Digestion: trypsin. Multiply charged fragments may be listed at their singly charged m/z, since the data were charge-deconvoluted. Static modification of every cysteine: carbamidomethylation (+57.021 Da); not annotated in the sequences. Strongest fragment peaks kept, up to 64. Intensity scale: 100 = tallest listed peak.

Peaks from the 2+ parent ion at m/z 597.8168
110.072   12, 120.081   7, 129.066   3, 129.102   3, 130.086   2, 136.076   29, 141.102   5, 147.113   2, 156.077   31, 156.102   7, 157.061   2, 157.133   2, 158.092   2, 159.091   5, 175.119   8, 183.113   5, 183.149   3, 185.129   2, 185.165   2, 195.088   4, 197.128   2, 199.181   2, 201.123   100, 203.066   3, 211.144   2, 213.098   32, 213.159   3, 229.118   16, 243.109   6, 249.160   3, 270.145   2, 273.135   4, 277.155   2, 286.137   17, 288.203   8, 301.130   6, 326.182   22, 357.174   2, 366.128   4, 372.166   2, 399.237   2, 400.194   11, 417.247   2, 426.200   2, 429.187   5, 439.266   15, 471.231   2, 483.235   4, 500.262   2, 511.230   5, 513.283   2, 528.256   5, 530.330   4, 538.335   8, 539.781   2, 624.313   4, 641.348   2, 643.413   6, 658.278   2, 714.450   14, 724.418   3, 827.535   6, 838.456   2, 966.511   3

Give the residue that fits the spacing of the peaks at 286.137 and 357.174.
The residue mass of alanine (A) is 71.037, which matches the gap of 71.037.

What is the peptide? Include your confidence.
* DIGANWVILGH - 99%

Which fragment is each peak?
a(2) at 201.12, y(2) at 213.10, y(1) at 156.08, y(3) at 326.18, b(3) at 286.14, b(2) at 229.12, y(4) at 439.27, Imm-H at 110.07, int NWV at 400.19, y(5) at 538.34, int NW at 301.13, int GAN at 243.11, int GANW at 429.19, Imm-W at 159.09, y(2)-H2O at 195.09, int NW-CO at 273.14, int GA at 129.07, int VI at 213.16, y(6) at 724.42, y(9) at 966.51, int VI-CO at 185.17, b(4) at 357.17, int ANW at 372.17, int NWVI at 513.28, y(7) at 838.46, int WVI at 399.24

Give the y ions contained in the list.
y1, y2, y3, y4, y5, y6, y7 and y9.

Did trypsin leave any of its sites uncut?
Count: 0.

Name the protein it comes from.
Triosephosphate isomerase (LOC118263360, A0A2H1VCN8, Spodoptera frugiperda), residues 84 to 94; it is shared, with other genes numbering 2.